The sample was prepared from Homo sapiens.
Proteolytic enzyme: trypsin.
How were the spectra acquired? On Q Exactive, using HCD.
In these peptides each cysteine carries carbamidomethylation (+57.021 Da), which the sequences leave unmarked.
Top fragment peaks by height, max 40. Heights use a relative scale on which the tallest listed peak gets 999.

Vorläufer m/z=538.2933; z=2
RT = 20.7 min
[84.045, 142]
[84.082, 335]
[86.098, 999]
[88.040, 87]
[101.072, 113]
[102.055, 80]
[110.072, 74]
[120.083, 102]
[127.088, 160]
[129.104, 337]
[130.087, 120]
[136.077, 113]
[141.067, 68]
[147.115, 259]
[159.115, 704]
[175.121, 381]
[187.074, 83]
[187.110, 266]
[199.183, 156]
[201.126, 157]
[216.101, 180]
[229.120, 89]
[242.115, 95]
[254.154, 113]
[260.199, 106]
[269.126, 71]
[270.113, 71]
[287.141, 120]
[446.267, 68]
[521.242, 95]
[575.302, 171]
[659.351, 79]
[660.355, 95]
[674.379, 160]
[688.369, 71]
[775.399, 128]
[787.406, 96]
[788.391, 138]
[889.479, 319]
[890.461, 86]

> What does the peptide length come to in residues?
Its length is 10 residues.

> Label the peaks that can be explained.
147.12 (y1 +K), 260.20 (y2 +L), 446.27 (y4 +AD), 575.30 (y5 +E), 674.38 (y6 +V), 889.48 (y8 +SQ), 187.11 (b2 +SV), 129.10 (y1-H2O), 130.09 (y1-NH3), 159.12 (a2), 187.07 (internal AD), 201.13 (internal VE-CO), 216.10 (internal SQ), 229.12 (internal VE), 84.05 (E-H2O immonium), 84.08 (K-NH3 immonium), 86.10 (L/I immonium), 88.04 (D immonium), 101.07 (Q immonium), 102.06 (E immonium)

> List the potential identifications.
SVSQVEADLK
Match probability: 0.99

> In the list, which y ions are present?
y1, y2, y4, y5, y6 and y8.

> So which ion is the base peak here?
m/z 86.098: L/I immonium, the immonium ion of leucine or isoleucine.

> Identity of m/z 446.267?
You are looking at y4 at m/z 446.267, which corresponds to the last 4 residues (ADLK), charge 1+.